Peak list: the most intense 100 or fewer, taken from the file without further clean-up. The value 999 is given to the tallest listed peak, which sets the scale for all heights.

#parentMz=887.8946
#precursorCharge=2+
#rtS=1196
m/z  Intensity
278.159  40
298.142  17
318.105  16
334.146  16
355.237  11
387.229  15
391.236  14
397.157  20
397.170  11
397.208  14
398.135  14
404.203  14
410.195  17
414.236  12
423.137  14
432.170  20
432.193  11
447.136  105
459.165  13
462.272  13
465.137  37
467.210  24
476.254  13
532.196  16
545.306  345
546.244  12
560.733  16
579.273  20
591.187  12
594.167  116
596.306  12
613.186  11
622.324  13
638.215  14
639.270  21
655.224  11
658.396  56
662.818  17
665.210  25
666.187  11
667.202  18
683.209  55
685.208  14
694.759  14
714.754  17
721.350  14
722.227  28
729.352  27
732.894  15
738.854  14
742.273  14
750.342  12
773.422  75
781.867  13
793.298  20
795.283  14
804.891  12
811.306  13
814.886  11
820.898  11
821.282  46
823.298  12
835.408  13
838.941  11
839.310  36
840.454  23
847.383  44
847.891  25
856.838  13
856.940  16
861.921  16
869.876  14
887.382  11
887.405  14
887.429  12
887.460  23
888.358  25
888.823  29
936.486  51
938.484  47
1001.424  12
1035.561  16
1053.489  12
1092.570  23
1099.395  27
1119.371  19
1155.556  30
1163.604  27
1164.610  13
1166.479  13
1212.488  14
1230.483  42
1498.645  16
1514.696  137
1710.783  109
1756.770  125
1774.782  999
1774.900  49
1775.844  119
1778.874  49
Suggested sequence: EMGM[Oxidation]M[Oxidation]AGVYDIPGIMK (highly likely)
PTMs: oxidation on M4 and oxidation on M5; Formula: C75H123N17O24S4; Monoisotopic mass: 1773.7810 Da; Error: -3.6 ppm; Bonds covered: 10 of 15; Taxon: Akkermansia muciniphila; Residues whose order the peaks leave open: E1-M2, P12-G13, I14-K16
Peak identities:
p: 1774.782
y5: 545.306
y14: 1514.696
b5-H2O: 594.167
b4-H2O: 447.136
y7: 773.422
y6: 658.396
b6: 683.209
y8: 936.486
b11: 1230.483
b8: 839.310
b7-H2O: 722.227
y13++: 729.352
y11: 1163.604
b10-H2O: 1099.395
b6-H2O: 665.210
y10: 1092.570
y9: 1035.561
b11-H2O: 1212.488
GM[Oxidation]M[Oxidation]A internal: 423.137
y3: 391.236
y11 isotope: 1164.610
b11-CH4SO: 1166.479
a6: 655.224

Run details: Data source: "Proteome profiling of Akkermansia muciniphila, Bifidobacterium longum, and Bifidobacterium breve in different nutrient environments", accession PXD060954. Sample origin: Akkermansia muciniphila ATCC BAA-835. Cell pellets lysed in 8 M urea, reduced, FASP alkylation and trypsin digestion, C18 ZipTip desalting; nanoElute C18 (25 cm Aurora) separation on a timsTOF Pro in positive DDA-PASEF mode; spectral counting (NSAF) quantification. Conditions of this sample: strain: ATCC BAA-835; treatment: monoculture; medium: BHI base medium; material: cell pellet; time: 24 h. Digestion of the proteins employed trypsin. For these measurements the instrument was timsTOF Pro.